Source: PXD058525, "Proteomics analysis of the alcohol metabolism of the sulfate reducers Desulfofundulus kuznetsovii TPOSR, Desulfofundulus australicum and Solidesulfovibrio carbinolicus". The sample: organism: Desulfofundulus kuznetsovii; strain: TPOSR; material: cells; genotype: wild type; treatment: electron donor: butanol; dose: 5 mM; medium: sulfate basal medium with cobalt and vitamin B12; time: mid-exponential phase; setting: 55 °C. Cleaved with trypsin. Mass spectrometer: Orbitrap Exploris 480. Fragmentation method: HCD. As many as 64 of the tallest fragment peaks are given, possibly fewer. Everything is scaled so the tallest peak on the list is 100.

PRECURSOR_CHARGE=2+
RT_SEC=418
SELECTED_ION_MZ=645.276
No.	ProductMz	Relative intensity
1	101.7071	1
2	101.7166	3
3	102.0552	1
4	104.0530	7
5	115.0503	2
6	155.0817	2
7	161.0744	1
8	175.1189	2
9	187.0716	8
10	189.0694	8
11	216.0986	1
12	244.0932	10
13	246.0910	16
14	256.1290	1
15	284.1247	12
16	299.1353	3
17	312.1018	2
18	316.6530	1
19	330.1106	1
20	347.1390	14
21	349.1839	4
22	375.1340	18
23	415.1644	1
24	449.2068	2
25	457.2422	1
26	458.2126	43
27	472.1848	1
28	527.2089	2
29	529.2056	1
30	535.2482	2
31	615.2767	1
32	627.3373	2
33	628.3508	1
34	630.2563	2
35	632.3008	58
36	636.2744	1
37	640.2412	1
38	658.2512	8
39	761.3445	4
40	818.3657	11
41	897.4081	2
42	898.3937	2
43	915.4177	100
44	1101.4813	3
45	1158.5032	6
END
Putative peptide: MGGEPGEPGESSR
Probability: 0.99
Chemical formula: C50H80N16O22S | Calculated mass: 1288.5354 Da | Bonds covered: 10 of 12 | Protein: Flotillin-like protein FloA (floA, A0A1M4T0I8) | Protein positions: 321-333 | Order not fixed by the main ion series: G9-E10
Annotated peaks: 915.42 -> y9; 632.30 -> y6; 458.21 -> y9^2; 375.13 -> b4; 246.09 -> b3; 347.14 -> a4; 284.12 -> int. GEP; 818.37 -> y8; 244.09 -> int. GGE; 658.25 -> b7; 189.07 -> b2; 187.07 -> int. GE; 104.05 -> imm M; 1158.50 -> y12; 761.34 -> y7; 349.18 -> y3; 1101.48 -> y11; 155.08 -> int. PG; 535.25 -> y5; 449.21 -> y9-H2O^2; 897.41 -> y9-H2O; 175.12 -> y1; 898.39 -> y9-NH3; 630.26 -> a7; 115.05 -> int. GG; 640.24 -> b7-H2O; 636.27 -> p-H2O^2; 102.06 -> imm E; 316.65 -> y6^2; 529.21 -> b6; 472.18 -> b5; 161.07 -> a2; 615.28 -> y6-NH3